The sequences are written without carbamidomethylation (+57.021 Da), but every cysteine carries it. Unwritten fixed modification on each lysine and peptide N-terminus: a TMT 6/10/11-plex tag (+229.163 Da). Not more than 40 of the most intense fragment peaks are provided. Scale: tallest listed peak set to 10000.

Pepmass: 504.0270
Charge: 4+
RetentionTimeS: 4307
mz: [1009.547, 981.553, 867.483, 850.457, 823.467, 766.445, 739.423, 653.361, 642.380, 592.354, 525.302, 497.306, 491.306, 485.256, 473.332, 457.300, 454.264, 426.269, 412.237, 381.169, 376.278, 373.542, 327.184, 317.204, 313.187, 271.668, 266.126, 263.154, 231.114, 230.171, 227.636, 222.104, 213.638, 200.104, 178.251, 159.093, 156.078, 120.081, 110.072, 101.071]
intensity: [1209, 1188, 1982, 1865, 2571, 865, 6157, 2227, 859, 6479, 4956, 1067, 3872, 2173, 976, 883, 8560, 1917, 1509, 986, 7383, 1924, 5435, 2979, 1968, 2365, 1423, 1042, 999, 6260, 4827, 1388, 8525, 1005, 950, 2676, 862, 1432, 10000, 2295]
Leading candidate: SHAQIGWHQFTDK
How sure: 99%
Molecular formula: C86[13C]8H139N23[15N]2O24
Calculated monoisotopic mass: 2012.0634 Da
Precursor mass error: +7.7 ppm
Explained intensity: 83%
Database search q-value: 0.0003
Protein match: Uracil-DNA glycosylase (ung, B8FSV8)
Fragment ions: 101.071 = imm. Q | 110.072 = imm. H | 120.081 = imm. F | 159.093 = imm. W | 200.104 = AQ internal | 227.636 = b2^2+ | 230.171 = tag ion | 263.154 = b3^2+ | 266.126 = HQ internal | 313.187 = AQI internal | 317.204 = b1 | 327.184 = b4^2+ | 376.278 = y1 | 381.169 = GWH internal | 412.237 = b6^2+ | 426.269 = a2 | 454.264 = b2 | 485.256 = QIGW internal | 491.306 = y2 | 497.306 = a3 | 525.302 = b3 | 592.354 = y3 | 653.361 = b4 | 739.423 = y4 | 766.445 = b5 | 823.467 = b6 | 850.457 = y5-NH3 | 867.483 = y5 | 981.553 = a7 | 1009.547 = b7

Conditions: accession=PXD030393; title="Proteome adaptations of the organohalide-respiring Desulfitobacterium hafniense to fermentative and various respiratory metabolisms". Sample: Desulfitobacterium hafniense DCB-2. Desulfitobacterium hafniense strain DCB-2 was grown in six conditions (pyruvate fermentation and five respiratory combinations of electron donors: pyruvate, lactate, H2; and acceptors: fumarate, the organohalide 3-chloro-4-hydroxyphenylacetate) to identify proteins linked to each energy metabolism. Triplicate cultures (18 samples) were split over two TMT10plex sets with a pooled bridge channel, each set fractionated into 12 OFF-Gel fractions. Experimental condition: strain: DCB-2; material: cells; extract: OFF-Gel peptide fraction; fraction: 10. Proteins were cut into peptides with trypsin. Acquired on Orbitrap Fusion Lumos with HCD.